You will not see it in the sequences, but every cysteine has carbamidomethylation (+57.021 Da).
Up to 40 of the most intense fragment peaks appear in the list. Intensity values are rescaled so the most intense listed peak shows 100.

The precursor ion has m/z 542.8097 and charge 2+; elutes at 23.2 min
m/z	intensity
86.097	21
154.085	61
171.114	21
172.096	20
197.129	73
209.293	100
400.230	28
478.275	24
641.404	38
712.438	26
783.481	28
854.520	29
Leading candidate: ETAAALKPQR
How sure: 99%
Elemental formula: C46H81N15O15
Calculated mass: 1083.6037 Da
Precursor error: +1.1 ppm
Matched intensity: 36%
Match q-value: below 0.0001
Organism: Amycolatopsis mediterranei
Neutral mass: 1083.605 Da
Order not fixed by the main ion series: E1-T2, L6-K7, P8-R10
Assignments:
86.097	21	imm(L/I)
154.085	61	unknown
171.114	21	unknown
172.096	20	unknown
197.129	73	unknown
209.293	100	unknown
400.230	28	y3
478.275	24	unknown
641.404	38	y5
712.438	26	y6
783.481	28	y7
854.520	29	y8

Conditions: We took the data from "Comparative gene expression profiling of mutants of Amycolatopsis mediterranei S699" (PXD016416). The material is from Amycolatopsis mediterranei S699. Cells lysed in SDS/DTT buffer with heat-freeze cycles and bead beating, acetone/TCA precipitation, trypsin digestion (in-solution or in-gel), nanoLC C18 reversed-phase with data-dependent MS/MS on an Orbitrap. Enzyme used for proteolysis: trypsin. The measurements were made on Q Exactive.